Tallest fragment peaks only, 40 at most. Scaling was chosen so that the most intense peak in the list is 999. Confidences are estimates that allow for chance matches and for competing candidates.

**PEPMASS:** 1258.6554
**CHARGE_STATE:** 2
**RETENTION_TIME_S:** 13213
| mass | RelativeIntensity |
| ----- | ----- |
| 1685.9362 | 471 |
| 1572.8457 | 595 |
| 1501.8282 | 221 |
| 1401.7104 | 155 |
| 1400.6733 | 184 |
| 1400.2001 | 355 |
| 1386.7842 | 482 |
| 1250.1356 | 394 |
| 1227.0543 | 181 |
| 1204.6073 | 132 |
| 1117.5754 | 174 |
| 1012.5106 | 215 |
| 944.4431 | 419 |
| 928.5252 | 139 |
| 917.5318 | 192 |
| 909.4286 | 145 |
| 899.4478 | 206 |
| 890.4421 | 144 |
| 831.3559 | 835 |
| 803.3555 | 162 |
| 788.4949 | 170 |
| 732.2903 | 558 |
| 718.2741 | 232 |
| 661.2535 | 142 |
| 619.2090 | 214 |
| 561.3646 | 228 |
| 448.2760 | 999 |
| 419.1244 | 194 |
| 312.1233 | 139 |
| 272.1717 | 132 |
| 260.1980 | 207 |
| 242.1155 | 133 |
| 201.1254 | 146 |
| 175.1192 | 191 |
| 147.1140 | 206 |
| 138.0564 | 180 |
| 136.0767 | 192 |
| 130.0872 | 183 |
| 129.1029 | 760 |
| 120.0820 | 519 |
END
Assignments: 129.1029 -> y1-H2O; 130.0872 -> y1-NH3; 147.1140 -> y1; 201.1254 -> internal IS; 260.1980 -> y2; 419.1244 -> internal C(cam)EE; 448.2760 -> y4; 561.3646 -> y5; 661.2535 -> b5; 732.2903 -> b6; 788.4949 -> y7; 831.3559 -> b7; 917.5318 -> y8; 928.5252 -> y17++; 944.4431 -> b8; 1250.1356 -> prec-NH3++; 1386.7842 -> y12; 1501.8282 -> y13; 1572.8457 -> y14; 1685.9362 -> y15
Likeliest peptide: LC(cam)EEEAVIADKNNIENLISTLK (confidence 99%)
PTMs: carbamidomethylation on C2
Chemical formula: C107H182N28O39S
Precursor error: +4.9 ppm
Bonds covered: 12 of 21
Protein: Dystonin (DST, Q03001)
Residues: 1195-1216
Organism: Homo sapiens
Observed mass: 2515.296 Da

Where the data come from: Species: Homo sapiens. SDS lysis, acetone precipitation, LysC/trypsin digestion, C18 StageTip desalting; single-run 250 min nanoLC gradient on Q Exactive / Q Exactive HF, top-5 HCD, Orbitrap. Experimental condition: material: cell line; strain: IOSE397. The enzyme used for digestion was trypsin. Note that fragmentation was by HCD.